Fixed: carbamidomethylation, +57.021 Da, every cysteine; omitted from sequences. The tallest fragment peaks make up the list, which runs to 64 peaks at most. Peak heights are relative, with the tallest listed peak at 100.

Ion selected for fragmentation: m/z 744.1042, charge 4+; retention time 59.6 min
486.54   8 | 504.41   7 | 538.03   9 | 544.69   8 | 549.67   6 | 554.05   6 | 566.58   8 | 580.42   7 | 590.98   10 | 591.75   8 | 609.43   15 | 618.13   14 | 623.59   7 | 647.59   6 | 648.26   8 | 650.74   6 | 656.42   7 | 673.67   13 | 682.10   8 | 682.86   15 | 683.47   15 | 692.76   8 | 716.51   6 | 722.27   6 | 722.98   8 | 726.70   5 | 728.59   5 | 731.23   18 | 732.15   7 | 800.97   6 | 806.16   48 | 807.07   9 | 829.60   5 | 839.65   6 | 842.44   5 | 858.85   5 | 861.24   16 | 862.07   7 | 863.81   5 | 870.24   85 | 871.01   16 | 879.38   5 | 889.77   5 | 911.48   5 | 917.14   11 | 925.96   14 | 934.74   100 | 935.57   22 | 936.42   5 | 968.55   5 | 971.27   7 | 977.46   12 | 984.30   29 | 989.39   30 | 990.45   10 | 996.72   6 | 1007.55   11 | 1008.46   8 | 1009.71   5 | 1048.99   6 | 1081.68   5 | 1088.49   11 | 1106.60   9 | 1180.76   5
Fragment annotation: y8 (968.55); y9 (1081.68); y10 (1180.76); y10(2+) (590.98); y12(2+) (682.86); y14(2+) (806.16); y15(2+) (870.24); y16(2+) (934.74); y17(2+) (984.30); b8 (1007.55); b9 (1106.60); b8-H2O (989.39); b9-H2O (1088.49); b8-H2O M+1 (990.45); b8 M+1 (1008.46)
Sequences that fit:
1. EDYHTMTEVEQMDAIVLNEQLHTVK | 90%
Modified residues: none
Chemical formula: C127H201N33O45S2
Precursor error: -0.6 ppm
From protein: Uncharacterized protein (Tb11.18.0007, Q386T7)
Position in protein: 332-356
Taxon: Trypanosoma brucei
Neutral mass: 2972.388 Da

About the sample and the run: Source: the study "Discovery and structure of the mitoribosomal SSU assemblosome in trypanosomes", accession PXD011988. The origin of the sample is Trypanosoma brucei brucei TREU927. Conditions of this sample: strain: TREU927; material: affinity-purified mitoribosomal small subunit assembly intermediate. The peptides come from proteins digested with trypsin. Acquisition was done on LTQ Orbitrap Elite. Expect fragment mass errors of up to 0.5 m/z.